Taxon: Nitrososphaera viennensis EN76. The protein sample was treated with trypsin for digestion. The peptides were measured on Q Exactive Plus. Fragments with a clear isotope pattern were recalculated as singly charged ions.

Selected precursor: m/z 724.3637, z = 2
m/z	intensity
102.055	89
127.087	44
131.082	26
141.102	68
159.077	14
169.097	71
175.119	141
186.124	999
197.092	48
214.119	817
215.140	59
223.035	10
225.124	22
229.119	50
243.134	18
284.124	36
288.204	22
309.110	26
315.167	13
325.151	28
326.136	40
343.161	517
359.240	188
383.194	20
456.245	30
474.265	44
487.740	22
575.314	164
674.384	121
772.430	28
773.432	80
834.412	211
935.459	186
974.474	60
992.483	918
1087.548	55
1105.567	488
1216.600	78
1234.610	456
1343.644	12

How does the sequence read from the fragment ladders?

The precursor at m/z 724.3637 with charge 2+ has a neutral mass of 1446.713 Da.

y series, reading in from the C-terminus, initial value water plus a proton (19.018):
y1 175.119: +156.101 = R
y2 288.204: +113.085 = L/I
y3 359.240: +71.036 = A
y4 474.265: +115.025 = D
y5 575.314: +101.049 = T
y6 674.384: +99.070 = V
y7 834.412: +160.028 = C(+57.02)
y8 935.459: +101.047 = T
y9 992.483: +57.024 = G
y10 1105.567: +113.084 = L/I
y11 1234.610: +129.043 = E
From the end of the y ladder to the whole peptide (MH+): 213.11 = a gap, perhaps G + R, or N + V

b series, N-terminal end first, starting from the mass of a proton (1.007):
b2 214.119: +213.112 = a gap, perhaps G + R, or N + V
b3 343.161: +129.042 = E
b4 456.245: +113.084 = L/I

That gives {213.112}ELGTC[Carbamidomethyl]VTDALR; these steps do not settle the rest. I and L are not distinguished.

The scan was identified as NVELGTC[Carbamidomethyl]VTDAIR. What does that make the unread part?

Gap 213.112 -> NV (213.111)
The whole peptide comes to 1446.714 Da, against 1446.713 measured.

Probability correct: 99%
Fragment annotation:
a2+	186.12
y9+	992.48
b2+	214.12
b3+	343.16
y10+	1105.57
y11+	1234.61
y7+	834.41
y3+	359.24
y8+	935.46
y5+	575.31
y1+	175.12
y6+	674.38
imm(E)	102.06
y11-H2O+	1216.60
int(EL-CO)	215.14
y10-H2O+	1087.55
int(VE)	229.12
b2-NH3+	197.09
y4+	474.27
b3-NH3+	326.14
b4+	456.25
b3-H2O+	325.15
int(GT-CO)	131.08
y9-H2O++	487.74
y2+	288.20
int(EL-H2O)	225.12
int(EL)	243.13
int(GT)	159.08
a3+	315.17